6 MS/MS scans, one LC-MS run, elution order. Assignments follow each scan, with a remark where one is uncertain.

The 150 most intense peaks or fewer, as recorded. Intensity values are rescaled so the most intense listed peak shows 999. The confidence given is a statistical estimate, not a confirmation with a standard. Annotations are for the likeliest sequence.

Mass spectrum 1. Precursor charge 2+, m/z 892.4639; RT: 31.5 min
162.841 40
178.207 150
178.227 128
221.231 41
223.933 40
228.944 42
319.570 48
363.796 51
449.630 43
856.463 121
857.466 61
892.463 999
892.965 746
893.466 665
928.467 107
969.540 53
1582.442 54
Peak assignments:
y7 856.46
y8 +L 969.54
b8 928.47
parent^2+ 892.46
y7 isotope 857.47
parent^2+ isotope 892.97
parent^2+ 2nd isotope 893.47
First choice: KGEPHHELPPGSTK[GG]R - 0.60; else anything else - 0.40

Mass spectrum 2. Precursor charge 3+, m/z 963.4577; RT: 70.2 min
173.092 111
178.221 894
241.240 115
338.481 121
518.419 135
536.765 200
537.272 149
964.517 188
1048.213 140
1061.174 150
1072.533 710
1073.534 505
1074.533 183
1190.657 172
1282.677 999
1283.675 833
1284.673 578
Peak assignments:
y10 1072.53
y10^2+ 536.77
y12 +PL 1282.68
b2 +TA 173.09
y10 isotope 1073.53
y10 2nd isotope 1074.53
y12 isotope 1283.68
y12 2nd isotope 1284.67
First choice: TAEEMK[GG]ATESGAQSAPLPMEGVDISPK - 0.60; else anything else - 0.40

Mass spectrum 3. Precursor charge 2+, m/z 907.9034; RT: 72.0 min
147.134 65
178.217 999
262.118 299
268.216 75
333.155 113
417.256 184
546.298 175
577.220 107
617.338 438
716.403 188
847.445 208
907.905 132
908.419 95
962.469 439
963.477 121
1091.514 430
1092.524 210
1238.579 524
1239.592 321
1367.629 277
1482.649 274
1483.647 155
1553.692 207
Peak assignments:
y2 +K[GG]R 417.26
y3 +E 546.30
y4 +A 617.34
y5 +V 716.40
y6 +M 847.45
y7 +D 962.47
y8 +E 1091.51
y9 +F 1238.58
y10 +E 1367.63
y11 +D 1482.65
y12 +A 1553.69
b2 +FN 262.12
b3 +A 333.16
b5 +DE 577.22
parent^2+ 907.91
y7 isotope 963.48
y8 isotope 1092.52
y9 isotope 1239.59
y11 isotope 1483.65
First choice: FNADEFEDMVAEK[GG]R - 0.99
Protein match: Large ribosomal subunit protein uL16 (RPL10, P27635); Protein positions: 176-189

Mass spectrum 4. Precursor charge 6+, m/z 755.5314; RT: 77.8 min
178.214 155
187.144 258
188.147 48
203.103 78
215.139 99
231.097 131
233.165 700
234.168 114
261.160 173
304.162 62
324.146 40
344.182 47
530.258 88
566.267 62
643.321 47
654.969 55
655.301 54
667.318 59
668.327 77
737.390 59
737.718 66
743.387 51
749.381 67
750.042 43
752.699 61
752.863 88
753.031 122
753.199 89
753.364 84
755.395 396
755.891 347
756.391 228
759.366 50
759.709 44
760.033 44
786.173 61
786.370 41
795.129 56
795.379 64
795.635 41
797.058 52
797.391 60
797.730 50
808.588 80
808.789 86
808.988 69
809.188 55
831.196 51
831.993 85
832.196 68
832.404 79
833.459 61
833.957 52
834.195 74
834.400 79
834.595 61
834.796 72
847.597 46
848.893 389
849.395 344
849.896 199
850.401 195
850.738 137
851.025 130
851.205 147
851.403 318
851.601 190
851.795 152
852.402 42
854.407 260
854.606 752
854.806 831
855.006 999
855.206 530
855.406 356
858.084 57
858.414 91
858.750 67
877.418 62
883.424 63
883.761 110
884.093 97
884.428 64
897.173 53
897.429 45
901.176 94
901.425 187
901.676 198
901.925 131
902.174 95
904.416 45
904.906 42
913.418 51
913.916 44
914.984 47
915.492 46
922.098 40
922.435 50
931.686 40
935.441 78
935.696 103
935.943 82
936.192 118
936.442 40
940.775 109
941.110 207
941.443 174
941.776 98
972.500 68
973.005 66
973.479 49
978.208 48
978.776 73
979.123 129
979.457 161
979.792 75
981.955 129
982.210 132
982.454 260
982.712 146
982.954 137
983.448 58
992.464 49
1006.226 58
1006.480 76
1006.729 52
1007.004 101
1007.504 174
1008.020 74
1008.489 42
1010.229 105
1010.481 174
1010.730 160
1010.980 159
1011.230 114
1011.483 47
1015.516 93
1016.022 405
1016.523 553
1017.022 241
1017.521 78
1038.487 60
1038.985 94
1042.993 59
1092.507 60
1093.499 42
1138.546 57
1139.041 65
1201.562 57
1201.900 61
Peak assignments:
y2 +ER 304.16
y4 +PE 530.26
y14^2+ 848.89
y14^3+ 566.27
y15^2+ +E 913.42
y16^2+ +H 981.96
y16^3+ 654.97
y17^2+ +L 1038.49
y19^3+ +SI 759.37
y20^3+ +I 797.06
y24^3+ 940.78
y25^3+ +N 978.78
b2 +FI 261.16
b14^2+ 883.42
y15-H2O^2+ 904.42
y15-NH3^2+ 904.91
b11-NH3^2+ 668.33
a2 233.17
parent-NH3^6+ 752.70
a2 isotope 234.17
y16^3+ isotope 655.30
parent-NH3^6+ isotope 752.86
parent-NH3^6+ 2nd isotope 753.03
parent-NH3^6+ 3rd isotope 753.20
y20^3+ isotope 797.39
y20^3+ 2nd isotope 797.73
y14^2+ isotope 849.40
y14^2+ 2nd isotope 849.90
y14^2+ 3rd isotope 850.40
y15^2+ isotope 913.92
y24^3+ isotope 941.11
y24^3+ 2nd isotope 941.44
y24^3+ 3rd isotope 941.78
y16^2+ isotope 982.45
y16^2+ 2nd isotope 982.95
y16^2+ 3rd isotope 983.45
y17^2+ isotope 1038.99
First choice: FITEIWHPNVDK[GG]NGDVC[Carbamidomethyl]ISILHEPGEDKYGYEKPEER - 0.90
Protein match: Ubiquitin-conjugating enzyme E2 G1 (UBE2G1, P62253); Protein positions: 74-110

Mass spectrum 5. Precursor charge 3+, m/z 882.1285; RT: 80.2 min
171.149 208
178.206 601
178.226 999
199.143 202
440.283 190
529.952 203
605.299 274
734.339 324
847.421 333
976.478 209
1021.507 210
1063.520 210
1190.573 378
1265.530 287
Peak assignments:
y5 605.30
y6 +E 734.34
y7 +L 847.42
y10 +SQQ 1190.57
b2 +VV 199.14
b4 +IQ 440.28
a2 171.15
First choice: VVIQEMLK[GG]TVAQSQQLETNSQR - 0.90
Protein match: Replication factor C subunit 3 (RFC3, P40938); Protein positions: 106-127

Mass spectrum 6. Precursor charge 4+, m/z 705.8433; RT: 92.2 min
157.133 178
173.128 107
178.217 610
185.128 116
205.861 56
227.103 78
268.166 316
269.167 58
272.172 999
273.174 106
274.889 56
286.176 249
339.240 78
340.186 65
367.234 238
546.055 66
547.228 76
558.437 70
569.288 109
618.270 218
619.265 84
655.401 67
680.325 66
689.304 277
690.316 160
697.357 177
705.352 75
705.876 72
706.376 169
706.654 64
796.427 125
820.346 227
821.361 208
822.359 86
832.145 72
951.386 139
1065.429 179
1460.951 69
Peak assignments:
y2 +PR 272.17
y4 +C[Carbamidomethyl]D 547.23
y5 +A 618.27
y6 +A 689.30
y7 +M 820.35
y8 +M 951.39
y9 +N 1065.43
b2 +AL 185.13
b3 +T 286.18
b3-H2O 268.17
b4-H2O 367.23
a2 157.13
int(PE) 227.10
int(PEL) 340.19
int(K[GG]NMM) 619.27
int(PELTQQ) 697.36
b3-H2O isotope 269.17
y2 isotope 273.17
First choice: ALTVPELTQQVFDAK[GG]NMMAAC[Carbamidomethyl]DPR - 0.90
Protein match: Tubulin beta chain (TUBB, P07437); Protein positions: 283-306

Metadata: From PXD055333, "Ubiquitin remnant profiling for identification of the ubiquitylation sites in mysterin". The sample was prepared from Homo sapiens. Conditions of this sample: strain: HEK293T; material: cells; genotype: mysterin wild type overexpression; extract: K-ε-GG ubiquitin remnant peptide enrichment. Digestion of the proteins employed trypsin. The fragmentation method was HCD, and the measurements were made on Orbitrap Fusion Lumos.